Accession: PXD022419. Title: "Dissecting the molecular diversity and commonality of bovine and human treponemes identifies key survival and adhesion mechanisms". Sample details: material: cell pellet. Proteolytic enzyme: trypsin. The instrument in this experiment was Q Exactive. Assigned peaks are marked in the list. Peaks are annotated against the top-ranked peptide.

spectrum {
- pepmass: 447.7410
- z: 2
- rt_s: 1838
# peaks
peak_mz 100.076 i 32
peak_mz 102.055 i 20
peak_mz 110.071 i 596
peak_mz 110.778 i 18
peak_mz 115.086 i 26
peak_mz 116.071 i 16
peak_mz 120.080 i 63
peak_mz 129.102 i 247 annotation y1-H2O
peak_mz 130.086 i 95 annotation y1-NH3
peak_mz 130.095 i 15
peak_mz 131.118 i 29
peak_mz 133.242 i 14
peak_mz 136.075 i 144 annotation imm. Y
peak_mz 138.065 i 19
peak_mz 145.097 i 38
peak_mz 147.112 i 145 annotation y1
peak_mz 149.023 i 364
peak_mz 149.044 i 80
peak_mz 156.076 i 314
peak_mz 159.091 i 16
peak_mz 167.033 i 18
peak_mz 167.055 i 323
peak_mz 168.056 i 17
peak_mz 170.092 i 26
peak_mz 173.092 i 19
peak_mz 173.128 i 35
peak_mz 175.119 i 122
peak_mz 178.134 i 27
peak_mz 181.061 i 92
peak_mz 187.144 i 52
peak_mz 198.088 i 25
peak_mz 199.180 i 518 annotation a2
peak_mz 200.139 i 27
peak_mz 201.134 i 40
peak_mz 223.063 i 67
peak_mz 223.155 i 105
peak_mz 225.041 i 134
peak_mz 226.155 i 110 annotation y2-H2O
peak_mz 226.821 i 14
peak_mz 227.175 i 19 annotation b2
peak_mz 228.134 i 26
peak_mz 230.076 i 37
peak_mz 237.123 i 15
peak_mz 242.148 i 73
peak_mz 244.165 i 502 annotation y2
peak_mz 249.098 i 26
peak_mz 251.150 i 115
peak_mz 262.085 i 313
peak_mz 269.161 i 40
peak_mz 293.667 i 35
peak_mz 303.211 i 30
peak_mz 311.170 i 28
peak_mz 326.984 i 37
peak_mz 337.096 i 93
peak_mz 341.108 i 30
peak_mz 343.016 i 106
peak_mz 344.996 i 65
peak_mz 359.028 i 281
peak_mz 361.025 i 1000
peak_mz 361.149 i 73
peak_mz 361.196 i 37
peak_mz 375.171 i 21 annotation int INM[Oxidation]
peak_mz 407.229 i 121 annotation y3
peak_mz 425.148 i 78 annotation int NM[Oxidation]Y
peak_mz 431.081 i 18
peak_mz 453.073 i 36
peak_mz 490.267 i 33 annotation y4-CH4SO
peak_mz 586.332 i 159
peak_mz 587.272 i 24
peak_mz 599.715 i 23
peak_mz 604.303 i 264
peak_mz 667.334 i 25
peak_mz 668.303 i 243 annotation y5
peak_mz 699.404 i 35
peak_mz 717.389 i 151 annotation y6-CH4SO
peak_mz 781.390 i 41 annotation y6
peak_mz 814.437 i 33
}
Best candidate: LINM[Oxidation]YPK, secure
Chemical formula: C41H67N9O11S
Calculated mass: 893.4681 Da
Precursor mass error: -0.7 ppm
Share of listed intensity explained: 30%
Bonds covered: 5 of 6
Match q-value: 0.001
Protein match: D-lactate dehydrogenase (HMPREF9195_01426, A0AA87NM46)
Residues whose order the peaks leave open: N3-M4